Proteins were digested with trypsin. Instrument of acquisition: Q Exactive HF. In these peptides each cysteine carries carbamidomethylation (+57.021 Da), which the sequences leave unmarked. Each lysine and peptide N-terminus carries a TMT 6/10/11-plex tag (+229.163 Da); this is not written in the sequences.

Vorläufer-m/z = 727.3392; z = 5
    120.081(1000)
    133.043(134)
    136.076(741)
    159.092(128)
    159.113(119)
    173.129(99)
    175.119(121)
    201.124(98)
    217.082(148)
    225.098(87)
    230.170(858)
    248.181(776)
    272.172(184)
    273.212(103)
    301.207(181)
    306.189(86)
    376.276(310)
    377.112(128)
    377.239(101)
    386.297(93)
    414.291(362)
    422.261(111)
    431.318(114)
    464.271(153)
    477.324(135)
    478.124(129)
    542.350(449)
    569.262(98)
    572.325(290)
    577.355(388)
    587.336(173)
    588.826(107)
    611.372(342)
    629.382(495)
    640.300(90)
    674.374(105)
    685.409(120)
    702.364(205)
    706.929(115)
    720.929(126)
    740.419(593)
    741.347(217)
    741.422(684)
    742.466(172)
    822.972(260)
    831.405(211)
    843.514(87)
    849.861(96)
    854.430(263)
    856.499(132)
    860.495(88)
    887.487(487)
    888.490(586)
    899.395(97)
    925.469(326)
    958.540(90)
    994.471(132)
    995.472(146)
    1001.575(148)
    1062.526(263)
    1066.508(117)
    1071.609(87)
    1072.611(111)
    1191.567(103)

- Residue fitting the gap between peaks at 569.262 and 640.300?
  A difference of 71.038 is observed; it matches alanine (A), residue mass 71.037.

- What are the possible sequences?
  AIQSLTDTCSDDLSVVTDCMEHALTACHPR
Conf.: near certain, 99%

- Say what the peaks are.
  175.119 = y1; 272.172 = y2; 569.262 = y4; 640.300 = y5; 741.347 = y6; 854.430 = y7; 925.469 = y8; 1062.526 = y9; 1191.567 = y10; 849.861 = y14^2; 899.395 = y15^2; 301.207 = b1; 414.291 = b2; 542.350 = b3; 629.382 = b4; 742.466 = b5; 843.514 = b6; 958.540 = b7; 611.372 = b4-H2O; 273.212 = a1; 386.297 = a2; 377.112 = internal DTC; 478.124 = internal CSDD; 133.043 = immonium C(cam); 230.170 = whole tag

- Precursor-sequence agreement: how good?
  The computed m/z is 727.3388; the error is therefore +0.5 ppm.

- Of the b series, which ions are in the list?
  b1, b2, b3, b4, b5, b6 and b7.